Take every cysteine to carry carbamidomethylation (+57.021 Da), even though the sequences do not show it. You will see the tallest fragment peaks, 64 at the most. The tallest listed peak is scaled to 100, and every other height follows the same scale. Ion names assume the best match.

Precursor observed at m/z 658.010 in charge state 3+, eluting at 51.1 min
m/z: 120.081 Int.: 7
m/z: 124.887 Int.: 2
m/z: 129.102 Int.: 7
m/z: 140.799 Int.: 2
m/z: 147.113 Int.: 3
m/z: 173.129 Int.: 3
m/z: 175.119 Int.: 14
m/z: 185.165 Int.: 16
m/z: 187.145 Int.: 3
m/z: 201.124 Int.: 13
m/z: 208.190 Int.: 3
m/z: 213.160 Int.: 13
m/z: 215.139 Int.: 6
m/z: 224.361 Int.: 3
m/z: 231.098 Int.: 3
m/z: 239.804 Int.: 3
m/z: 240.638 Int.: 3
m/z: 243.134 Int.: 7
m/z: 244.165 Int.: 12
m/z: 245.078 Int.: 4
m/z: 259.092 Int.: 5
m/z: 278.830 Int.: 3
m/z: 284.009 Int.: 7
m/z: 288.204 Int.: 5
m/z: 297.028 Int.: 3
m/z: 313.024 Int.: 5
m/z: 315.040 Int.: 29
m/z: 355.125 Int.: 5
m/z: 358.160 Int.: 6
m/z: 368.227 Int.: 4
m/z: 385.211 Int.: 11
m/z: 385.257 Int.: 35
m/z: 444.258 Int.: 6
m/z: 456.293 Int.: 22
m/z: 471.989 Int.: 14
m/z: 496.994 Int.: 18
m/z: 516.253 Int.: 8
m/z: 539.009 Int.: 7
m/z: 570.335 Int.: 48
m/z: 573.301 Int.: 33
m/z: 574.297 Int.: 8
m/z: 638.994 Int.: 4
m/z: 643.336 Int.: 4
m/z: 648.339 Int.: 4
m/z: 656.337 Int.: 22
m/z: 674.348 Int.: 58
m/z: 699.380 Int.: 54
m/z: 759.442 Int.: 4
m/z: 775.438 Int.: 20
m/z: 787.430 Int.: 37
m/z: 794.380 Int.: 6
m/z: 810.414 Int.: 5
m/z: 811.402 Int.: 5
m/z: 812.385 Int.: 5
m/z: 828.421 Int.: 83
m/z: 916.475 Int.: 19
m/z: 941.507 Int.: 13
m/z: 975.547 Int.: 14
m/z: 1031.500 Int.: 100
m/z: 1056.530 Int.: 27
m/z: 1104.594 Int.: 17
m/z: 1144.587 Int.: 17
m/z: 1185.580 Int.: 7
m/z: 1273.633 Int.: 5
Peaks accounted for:
175.119  y1
288.204  y2
385.257  y3
456.293  y4
570.335  y5
699.380  y6
828.421  y7
941.507  y8
1056.530  y9
1185.580  y10
444.258  b4
573.301  b5
674.348  b6
787.430  b7
916.475  b8
1031.500  b9
516.253  b9^2
1144.587  b10
1273.633  b11
794.380  b14^2
368.227  y3-NH3
810.414  y7-H2O
811.402  y7-NH3
656.337  b6-H2O
385.211  b7-H2O^2
759.442  a7
173.129  internal-SL-CO
187.145  internal-TL-CO
201.124  internal-SL
215.139  internal-TL
231.098  internal-ET
243.134  internal-LE
245.078  internal-ED
259.092  internal-EE
358.160  internal-LED
Best candidate: RSSLETLEDIEENAPLR
Probability correct: 90%
PTMs: none
Theoretical neutral mass: 1970.9909 Da
Share of listed intensity explained: 75%
Bond coverage: 13 of 16
Observed mass: 1971.008 Da
Stretches of unproven order: R1-L4

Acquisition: The specimen is from Homo sapiens. Acquired with HCD fragmentation.